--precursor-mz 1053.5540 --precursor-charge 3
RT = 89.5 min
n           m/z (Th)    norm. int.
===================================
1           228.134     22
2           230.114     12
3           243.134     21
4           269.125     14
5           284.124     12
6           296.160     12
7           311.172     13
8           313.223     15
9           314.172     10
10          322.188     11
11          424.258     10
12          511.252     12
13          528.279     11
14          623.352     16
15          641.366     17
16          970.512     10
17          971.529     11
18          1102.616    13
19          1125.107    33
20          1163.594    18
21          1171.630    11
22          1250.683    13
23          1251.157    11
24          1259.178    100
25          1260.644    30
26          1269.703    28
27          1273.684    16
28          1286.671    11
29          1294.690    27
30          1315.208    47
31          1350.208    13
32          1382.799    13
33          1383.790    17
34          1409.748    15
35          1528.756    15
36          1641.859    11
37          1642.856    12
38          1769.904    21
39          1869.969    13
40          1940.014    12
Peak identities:
* 322.188 = y2 +FR
* 1171.630 = y9
* 1286.671 = y10 +D
* 1528.756 = y12 +NQ
* 1641.859 = y13 +I
* 1769.904 = y14 +Q
* 1940.014 = y16 +AV
* 970.512 = y16++
* 1125.107 = y19++ +PVL
* 1259.178 = y22++ +PGN
* 1294.690 = y23++ +A
* 228.134 = b3 +LGG
* 641.366 = b7
* 1350.208 = y24-NH3++
* 424.258 = b5-H2O
* 623.352 = b7-H2O
* 1409.748 = b27-H2O++
* 230.114 = internal-TQ
* 243.134 = internal-LE
* 269.125 = internal-PGN
* 311.172 = internal-NPV
* 1642.856 = y13 M+1
Candidates, best first:
1) LGGLTQAPGNPVLAVQINQDKNFAFLEFR as its M+1 isotope (0.75)
2) LGGLTQ(deam)APGNPVLAVQINQDKNFAFLEFR (0.15)
Protein match: Splicing factor U2AF 65 kDa subunit (U2AF2, P26368); Residues: 175-203

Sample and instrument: Biological source: Homo sapiens. Sample conditions: material: lung tissue; clinical group: lung adenocarcinoma tumor; method: nanoLC-MS/MS, Q Exactive Plus, data-dependent, label-free. The sample was digested using trypsin. Fragmented using HCD.